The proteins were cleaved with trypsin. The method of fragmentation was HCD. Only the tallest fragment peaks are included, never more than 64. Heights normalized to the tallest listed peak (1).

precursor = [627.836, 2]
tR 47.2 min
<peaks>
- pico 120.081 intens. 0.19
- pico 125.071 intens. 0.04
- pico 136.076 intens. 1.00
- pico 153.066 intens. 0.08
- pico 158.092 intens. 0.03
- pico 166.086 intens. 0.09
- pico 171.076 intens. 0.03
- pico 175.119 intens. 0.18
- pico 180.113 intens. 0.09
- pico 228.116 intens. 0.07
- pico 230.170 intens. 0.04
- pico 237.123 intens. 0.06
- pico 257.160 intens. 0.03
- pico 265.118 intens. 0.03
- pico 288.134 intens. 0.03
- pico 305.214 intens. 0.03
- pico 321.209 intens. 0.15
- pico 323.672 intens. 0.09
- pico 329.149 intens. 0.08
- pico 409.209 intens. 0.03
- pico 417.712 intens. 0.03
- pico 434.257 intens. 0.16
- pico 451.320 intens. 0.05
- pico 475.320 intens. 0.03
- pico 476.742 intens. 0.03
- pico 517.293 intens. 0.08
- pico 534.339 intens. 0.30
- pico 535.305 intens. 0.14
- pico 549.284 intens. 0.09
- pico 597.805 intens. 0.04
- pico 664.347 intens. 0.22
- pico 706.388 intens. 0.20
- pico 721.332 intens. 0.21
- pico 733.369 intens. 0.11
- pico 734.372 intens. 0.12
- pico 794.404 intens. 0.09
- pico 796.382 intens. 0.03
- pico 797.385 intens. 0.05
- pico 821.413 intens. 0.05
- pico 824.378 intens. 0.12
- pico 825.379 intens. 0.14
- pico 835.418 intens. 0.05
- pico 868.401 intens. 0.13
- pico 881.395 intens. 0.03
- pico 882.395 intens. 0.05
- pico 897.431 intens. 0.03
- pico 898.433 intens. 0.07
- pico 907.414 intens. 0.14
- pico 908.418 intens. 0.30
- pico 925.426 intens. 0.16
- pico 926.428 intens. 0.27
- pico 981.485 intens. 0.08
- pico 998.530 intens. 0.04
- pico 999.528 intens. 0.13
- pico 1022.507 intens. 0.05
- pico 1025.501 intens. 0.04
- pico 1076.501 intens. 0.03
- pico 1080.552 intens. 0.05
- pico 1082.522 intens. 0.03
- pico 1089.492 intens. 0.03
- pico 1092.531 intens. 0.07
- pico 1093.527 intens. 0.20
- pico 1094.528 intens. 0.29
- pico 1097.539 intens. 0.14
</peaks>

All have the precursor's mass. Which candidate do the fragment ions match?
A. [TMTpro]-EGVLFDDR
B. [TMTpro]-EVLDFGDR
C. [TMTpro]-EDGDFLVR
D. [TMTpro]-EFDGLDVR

C. The b and y ions that match come to 4 for A, 4 for B, 10 for C and 5 for D.

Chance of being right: 0.99
Explained peaks:
175.119: y1
534.339: y4
706.388: y6
821.413: y7
434.257: b1
549.284: b2
721.332: b4
868.401: b5
981.485: b6
1080.552: b7
158.092: y1-NH3
257.160: y2-NH3
120.081: imm. F
305.214: tag ion